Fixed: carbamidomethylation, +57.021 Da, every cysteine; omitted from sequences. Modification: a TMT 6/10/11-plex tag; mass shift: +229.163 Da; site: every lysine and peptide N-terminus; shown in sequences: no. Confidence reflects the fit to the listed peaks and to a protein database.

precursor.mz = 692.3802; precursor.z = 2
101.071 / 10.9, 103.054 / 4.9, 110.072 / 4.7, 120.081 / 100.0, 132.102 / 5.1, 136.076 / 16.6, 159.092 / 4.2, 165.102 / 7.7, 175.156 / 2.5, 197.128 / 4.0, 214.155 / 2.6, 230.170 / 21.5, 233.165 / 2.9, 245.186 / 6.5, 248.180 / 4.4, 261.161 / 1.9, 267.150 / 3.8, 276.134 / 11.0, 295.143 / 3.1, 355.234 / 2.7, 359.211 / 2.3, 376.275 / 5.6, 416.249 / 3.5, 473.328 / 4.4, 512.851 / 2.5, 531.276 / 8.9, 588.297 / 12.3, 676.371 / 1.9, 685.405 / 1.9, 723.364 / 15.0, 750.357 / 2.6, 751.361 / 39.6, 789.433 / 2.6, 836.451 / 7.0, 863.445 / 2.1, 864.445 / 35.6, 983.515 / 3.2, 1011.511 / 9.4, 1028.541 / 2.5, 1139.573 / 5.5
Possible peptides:
1) WDGYLFQLL, 0.99
Theoretical neutral mass: 1382.7437 Da
Precursor error: +1.5 ppm
Matched intensity: 83%
Bond coverage: 8 of 8
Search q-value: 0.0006
Termini: one end was not made by the enzyme
Stretches of unproven order: none
Peak labels: 101.071 (imm(Q)); 120.081 (imm(F)); 132.102 (y1+); 136.076 (imm(Y)); 159.092 (imm(W)); 230.170 (cleaved tag); 233.165 (internal LF-CO); 245.186 (y2+); 261.161 (internal LF); 276.134 (internal FQ); 355.234 (y3-H2O+); 416.249 (b1+); 531.276 (b2+); 588.297 (b3+); 723.364 (a4+); 751.361 (b4+); 836.451 (y7-NH3+); 864.445 (b5+); 983.515 (a6+); 1011.511 (b6+); 1139.573 (b7+)

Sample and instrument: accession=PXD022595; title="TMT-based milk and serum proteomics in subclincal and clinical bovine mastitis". Species of origin: Bos taurus. Recorded for this sample: material: serum. Protease for the digest: trypsin. MS instrument: Q Exactive.